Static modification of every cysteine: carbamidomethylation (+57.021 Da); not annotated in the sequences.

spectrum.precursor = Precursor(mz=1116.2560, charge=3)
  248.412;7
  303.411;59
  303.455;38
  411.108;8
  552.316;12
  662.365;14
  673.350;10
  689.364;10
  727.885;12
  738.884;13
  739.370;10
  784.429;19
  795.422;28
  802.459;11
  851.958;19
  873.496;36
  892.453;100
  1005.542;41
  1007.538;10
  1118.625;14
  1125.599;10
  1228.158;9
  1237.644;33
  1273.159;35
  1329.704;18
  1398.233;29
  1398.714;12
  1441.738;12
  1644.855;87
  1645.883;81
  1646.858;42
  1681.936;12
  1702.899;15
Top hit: no reliable match

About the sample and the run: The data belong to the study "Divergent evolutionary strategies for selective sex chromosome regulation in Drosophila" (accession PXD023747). The specimen is from Drosophila virilis. Conditions of this sample: treatment: FLAG pull-down of MSL2vir-FLAG; extract: anti-FLAG affinity purification, on-bead tryptic digest. The digestion used trypsin. Mass spectrometer Q Exactive HF, fragmentation HCD.